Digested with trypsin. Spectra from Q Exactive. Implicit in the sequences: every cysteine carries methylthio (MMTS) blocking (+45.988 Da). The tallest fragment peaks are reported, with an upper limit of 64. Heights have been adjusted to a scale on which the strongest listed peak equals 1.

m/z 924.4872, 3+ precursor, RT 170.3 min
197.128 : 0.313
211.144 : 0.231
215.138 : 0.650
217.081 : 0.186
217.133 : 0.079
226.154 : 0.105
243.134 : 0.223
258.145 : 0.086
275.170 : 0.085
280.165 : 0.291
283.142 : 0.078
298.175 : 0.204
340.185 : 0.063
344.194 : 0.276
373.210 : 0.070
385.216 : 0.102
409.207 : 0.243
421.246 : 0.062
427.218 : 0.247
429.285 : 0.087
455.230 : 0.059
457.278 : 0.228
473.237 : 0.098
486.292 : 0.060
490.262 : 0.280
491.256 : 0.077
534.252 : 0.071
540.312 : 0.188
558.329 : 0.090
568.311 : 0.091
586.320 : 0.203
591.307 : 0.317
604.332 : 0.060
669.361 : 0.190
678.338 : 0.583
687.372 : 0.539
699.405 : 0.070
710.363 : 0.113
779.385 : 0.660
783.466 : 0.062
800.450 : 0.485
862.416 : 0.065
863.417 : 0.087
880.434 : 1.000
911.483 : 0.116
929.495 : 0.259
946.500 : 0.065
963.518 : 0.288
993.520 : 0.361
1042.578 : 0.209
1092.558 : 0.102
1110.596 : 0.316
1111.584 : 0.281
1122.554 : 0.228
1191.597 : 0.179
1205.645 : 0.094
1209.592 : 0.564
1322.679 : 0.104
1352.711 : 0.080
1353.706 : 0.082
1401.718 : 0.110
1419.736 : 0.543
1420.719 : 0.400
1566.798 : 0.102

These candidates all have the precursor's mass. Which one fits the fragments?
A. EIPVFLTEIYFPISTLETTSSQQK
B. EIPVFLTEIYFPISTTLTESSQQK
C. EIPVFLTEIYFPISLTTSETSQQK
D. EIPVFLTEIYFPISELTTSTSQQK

EIPVFLTEIYFPISELTTSTSQQK, candidate D.

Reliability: very strong
Peak identities:
ion	m/z
int(PV)	197.128
int(IP)	211.144
a2	215.138
int(SE)	217.081
b2	243.134
y2-NH3	258.145
y2	275.170
int(PIS-H2O)	280.165
int(PIS)	298.175
b3	340.185
int(PVF)	344.194
y3-H2O	385.216
b4-H2O	421.246
int(PISE)	427.218
int(IPVF)	457.278
y4-NH3	473.237
y4	490.262
a5	558.329
b5-H2O	568.311
b5	586.320
y5	591.307
y6	678.338
int(PVFLTE)	687.372
b6	699.405
y13++	710.363
y7	779.385
b7	800.450
y8-H2O	862.416
y8-NH3	863.417
y8	880.434
b8-H2O	911.483
b8	929.495
y9	993.520
b9	1042.578
y10	1122.554
y11-H2O	1191.597
b10	1205.645
y11	1209.592
y12	1322.679
b11	1352.711
b11 isotope	1353.706
y13-H2O	1401.718
y13	1419.736
y14	1566.798